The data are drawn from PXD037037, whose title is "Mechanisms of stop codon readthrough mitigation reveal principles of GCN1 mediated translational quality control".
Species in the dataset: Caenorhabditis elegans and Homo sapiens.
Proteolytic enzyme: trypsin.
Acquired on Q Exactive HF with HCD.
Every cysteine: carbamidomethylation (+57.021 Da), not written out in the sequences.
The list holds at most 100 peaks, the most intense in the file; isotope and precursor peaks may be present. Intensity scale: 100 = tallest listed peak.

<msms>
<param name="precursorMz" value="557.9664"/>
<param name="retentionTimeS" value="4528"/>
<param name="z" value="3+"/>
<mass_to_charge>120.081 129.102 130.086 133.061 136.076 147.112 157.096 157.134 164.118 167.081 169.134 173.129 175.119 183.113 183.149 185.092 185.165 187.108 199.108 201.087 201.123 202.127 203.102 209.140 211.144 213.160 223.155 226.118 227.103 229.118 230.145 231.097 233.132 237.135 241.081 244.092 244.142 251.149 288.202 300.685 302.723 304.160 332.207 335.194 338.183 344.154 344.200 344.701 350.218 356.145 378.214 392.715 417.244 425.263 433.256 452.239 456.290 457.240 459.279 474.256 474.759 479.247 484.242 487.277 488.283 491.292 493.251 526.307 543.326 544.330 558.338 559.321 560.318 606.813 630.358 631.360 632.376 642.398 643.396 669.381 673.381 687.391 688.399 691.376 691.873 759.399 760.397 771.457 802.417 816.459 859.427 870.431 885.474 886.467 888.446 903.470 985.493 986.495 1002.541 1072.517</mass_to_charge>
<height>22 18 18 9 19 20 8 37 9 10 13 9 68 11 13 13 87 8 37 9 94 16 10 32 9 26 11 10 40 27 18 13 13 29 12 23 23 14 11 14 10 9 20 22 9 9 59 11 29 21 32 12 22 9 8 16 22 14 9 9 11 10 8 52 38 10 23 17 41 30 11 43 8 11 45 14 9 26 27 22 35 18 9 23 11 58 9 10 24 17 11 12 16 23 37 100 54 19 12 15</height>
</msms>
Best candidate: HVIHLSPEEAAAIER (firm, 99%)
Modified residues: none
Elemental formula: C73H118N22O23
Precursor mass error: +2.0 ppm
Matched intensity: 35%
Backbone bonds with an ion: 11 of 14
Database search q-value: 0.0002
From protein: UV excision repair protein RAD23 (rad-23, Q23451)
Protein positions: 271-285
Measured neutral mass: 1670.877 Da
Order not fixed by the main ion series: H1-V2
Assigned peaks:
mz,ion
175.12,y1
344.20,b6^2+
759.40,y7
985.49,y9
487.28,b4
630.36,y6
888.45,y8
209.14,a2
350.22,b3
237.14,b2
244.14,b4^2+
493.25,y9^2+
335.19,b6-18^2+
417.24,y3
669.38,b6-18
356.15,PEE internal
332.21,b3-18
986.50,y9 M+1
687.39,b6
1072.52,y10
300.69,b5^2+
631.36,y6 M+1
870.43,y8-18
344.70,b6^2+ M+1
760.40,y7 M+1
688.40,b6 M+1
304.16,y2
459.28,a4
338.18,HLS internal
484.24,y9-18^2+
Likely interfering peptide: LVTEFTHLR, charge 2, m/z 558.32; its peaks: b2 213.16, y2 288.20, y3 425.26, y4 526.31, y5 673.38, y6 802.42, y7 903.47, y8 1002.54